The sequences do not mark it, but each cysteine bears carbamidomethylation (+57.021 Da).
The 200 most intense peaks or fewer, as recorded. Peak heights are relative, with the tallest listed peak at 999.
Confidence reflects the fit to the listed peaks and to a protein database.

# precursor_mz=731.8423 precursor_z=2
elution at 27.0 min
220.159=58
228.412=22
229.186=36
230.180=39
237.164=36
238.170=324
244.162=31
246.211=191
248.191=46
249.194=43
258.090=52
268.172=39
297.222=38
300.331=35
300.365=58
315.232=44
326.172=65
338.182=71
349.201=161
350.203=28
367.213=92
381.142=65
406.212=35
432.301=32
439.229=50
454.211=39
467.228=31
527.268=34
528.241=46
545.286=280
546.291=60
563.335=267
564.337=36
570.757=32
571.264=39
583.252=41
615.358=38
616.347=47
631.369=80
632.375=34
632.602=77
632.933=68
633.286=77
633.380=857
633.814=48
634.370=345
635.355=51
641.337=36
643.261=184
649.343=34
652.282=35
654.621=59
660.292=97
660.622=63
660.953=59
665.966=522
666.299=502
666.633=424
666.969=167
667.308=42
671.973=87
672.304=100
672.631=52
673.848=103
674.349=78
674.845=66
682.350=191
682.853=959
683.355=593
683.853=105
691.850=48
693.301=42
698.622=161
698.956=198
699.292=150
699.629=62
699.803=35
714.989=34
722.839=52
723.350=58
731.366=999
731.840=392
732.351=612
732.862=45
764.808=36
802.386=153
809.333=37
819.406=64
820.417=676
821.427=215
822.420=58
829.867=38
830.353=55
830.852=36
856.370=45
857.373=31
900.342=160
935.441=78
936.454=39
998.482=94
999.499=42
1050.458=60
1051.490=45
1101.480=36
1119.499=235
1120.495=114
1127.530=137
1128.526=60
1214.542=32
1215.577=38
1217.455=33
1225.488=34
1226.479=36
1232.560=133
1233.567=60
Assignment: K(+4)LS(ph)DDPCPVESK(+4), probability 0.99
Modifications: a SILAC label on K1, phosphorylation on S3 and a SILAC label on K12; Formula: C57H88[2H]8N15O25PS; Mass error: +2.6 ppm; Backbone bonds with an ion: 8 of 11; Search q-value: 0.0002; Protein's organism: Homo sapiens; Order taken from the database: K1-L2, P8-V9, S11-K12
Ion assignments:
220.16: y2-H2O
229.19: b2-NH3
238.17: y2
246.21: b2
258.09: int PC
315.23: b3-H3PO4
326.17: int PVE
349.20: y3-H2O
350.20: y3-H2O M+1
367.21: y3
454.21: int PCPV
528.24: b4
545.29: b5-H3PO4
546.29: b5-H3PO4 M+1
563.34: y5
564.34: y5 M+1
583.25: int PCPVE
643.26: b5
682.85: parent-H3PO4^2
683.36: parent-H3PO4^2 M+1
683.85: parent-H3PO4^2 M+2
722.84: parent-H2O^2
723.35: y6
731.84: parent^2
802.39: b7-H3PO4
820.42: y7
821.43: y7 M+1
900.34: b7
935.44: y8
998.48: b9-H3PO4
1050.46: y9
1119.50: y10-H3PO4
1120.50: y10-H3PO4 M+1
1127.53: b10-H3PO4
1128.53: b10-H3PO4 M+1
1214.54: b11-H3PO4
1217.46: y10
1225.49: b10
1232.56: y11-H3PO4
1233.57: y11-H3PO4 M+1

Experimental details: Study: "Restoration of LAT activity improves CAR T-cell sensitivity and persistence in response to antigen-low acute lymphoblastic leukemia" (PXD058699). Material from Homo sapiens was analysed. The sample: strain: Jurkat (CD22BBz CAR clone) co-incubated with NALM6; material: cells; time: 15 min co-incubation; extract: phosphopeptides (TiO2 and Fe-NTA enrichment); fraction: high pH fraction 6. Digested with trypsin. Precursors were fragmented using HCD; instrument: Q Exactive HF-X.